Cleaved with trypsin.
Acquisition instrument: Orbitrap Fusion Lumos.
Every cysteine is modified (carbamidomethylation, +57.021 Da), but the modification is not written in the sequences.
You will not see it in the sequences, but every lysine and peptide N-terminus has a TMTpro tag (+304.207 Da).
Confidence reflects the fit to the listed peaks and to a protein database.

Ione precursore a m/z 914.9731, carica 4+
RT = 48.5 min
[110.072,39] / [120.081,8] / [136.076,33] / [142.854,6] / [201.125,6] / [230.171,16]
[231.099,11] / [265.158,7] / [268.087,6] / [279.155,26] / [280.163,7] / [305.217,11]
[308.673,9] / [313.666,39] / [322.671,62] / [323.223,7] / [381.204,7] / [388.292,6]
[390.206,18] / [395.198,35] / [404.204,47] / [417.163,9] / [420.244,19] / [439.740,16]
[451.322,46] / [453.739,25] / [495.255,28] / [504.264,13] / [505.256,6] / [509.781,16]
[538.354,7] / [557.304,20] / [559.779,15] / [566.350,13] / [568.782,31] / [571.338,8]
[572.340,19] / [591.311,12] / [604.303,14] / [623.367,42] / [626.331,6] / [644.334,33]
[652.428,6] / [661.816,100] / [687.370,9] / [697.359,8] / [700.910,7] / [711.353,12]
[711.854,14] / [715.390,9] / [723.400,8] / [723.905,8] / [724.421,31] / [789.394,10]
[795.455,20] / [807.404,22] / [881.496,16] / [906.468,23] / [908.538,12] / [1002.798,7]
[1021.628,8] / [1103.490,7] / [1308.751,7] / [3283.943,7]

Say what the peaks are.
y1 +K = 451.322, y2 +D = 566.350, y3 +G = 623.367, y4 +T = 724.421, y5 +A = 795.455, y6 +L = 908.538, y7 +L = 1021.628, y10 +TGE = 1308.751, y11++ +H = 723.400, b1 +D = 420.244, b2 +H = 557.304, b2++ = 279.155, b3 +S = 644.334, b3++ = 322.671, b4 +Y = 807.404, b4++ = 404.204, b5 +V = 906.468, b5++ = 453.739, b6++ +T = 504.264, b7++ +E = 568.782, b8++ +A = 604.303, b9++ +D = 661.816, b10++ +V = 711.353, b3-H2O = 626.331, b3-H2O++ = 313.666, b4-H2O = 789.394, b4-H2O++ = 395.198, b6-H2O++ = 495.255, b7-H2O++ = 559.779, int VT = 201.125, int TE = 231.099, int TEAD = 417.163, immonium H = 110.072, immonium F = 120.081, immonium Y = 136.076, intact tag = 305.217, b10++ 13C = 711.854, y11++ 13C = 723.905

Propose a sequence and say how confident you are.
1. DHSYVTEADVISTVEFNHTGELLATGDK (confidence 0.99)